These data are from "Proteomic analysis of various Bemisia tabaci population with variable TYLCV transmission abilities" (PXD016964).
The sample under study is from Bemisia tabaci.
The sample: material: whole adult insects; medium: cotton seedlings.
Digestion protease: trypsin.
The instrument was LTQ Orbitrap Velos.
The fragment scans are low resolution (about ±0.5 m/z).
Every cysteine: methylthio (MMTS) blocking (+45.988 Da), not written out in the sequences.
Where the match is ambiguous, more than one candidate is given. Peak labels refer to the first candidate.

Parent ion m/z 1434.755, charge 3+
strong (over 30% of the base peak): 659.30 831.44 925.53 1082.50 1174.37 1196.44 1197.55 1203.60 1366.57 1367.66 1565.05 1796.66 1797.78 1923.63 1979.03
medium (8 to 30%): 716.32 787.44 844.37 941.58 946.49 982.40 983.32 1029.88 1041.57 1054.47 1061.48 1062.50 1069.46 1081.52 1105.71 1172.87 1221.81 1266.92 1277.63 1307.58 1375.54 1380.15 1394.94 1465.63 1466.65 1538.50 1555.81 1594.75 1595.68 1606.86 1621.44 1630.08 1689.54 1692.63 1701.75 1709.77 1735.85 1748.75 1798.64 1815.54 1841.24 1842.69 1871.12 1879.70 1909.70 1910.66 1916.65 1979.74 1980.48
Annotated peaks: [(831.44, "y7+"), (946.49, "y8+"), (1061.48, "y9+"), (1630.08, "y29++"), (1871.12, "y34++"), (1172.87, "b11+"), (1029.88, "b19++"), (1380.15, "b26++"), (1565.05, "b29++"), (1979.74, "b36++"), (1555.81, "b29-H2O++")]
Call: LALYTALANIKPSQCLPITLDVGTN[+0.9840]TQQLLDDPLYIGLR - 30% or LALYTALANIKPSQ[+0.9840]CLPITLDVGTNTQQLLDDPLYIGLR - 25% or LALYTALANIKPSQCLPITLDVGTNTQ[+0.9840]QLLDDPLYIGLR - 10% or LALYTALANIKPSQCLPITLDVGTNTQQ[+0.9840]LLDDPLYIGLR - 10% or other - 25%
The site of the modification is ambiguous.